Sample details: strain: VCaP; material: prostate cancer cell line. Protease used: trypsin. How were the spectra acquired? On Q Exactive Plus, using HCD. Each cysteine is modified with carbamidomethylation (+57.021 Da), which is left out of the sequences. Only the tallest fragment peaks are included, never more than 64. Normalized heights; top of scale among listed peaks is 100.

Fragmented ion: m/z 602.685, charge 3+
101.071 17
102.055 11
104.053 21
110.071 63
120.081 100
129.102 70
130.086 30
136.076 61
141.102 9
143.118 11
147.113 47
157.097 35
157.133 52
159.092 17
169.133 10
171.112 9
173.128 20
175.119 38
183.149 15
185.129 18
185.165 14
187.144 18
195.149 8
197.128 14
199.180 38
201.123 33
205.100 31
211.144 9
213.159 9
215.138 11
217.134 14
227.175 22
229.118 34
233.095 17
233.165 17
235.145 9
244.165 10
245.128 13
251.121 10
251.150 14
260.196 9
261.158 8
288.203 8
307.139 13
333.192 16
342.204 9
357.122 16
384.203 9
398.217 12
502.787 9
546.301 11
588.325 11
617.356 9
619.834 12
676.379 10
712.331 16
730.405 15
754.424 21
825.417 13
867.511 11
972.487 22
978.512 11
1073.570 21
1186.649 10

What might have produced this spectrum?
VELLIFSHLHELSLR
Reliability: very strong, 99%
Other possibilities: none in contention

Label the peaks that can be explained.
imm. E = 102.055; imm. H = 110.071; imm. F = 120.081; y1 = 175.119; a2 = 201.123; b2 = 229.118; y2 = 288.203; b3 = 342.204; y8^2+ = 502.787; y9^2+ = 546.301; y5 = 617.356; y10^2+ = 619.834; y11^2+ = 676.379; y6 = 754.424; y7 = 867.511; y9-H2O = 1073.570

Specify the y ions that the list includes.
y1, y2, y5, y6, y7, y8, y9, y10 and y11.

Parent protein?
ATP-binding cassette sub-family B member 6 (ABCB6, Q9NP58), residues 345 to 359.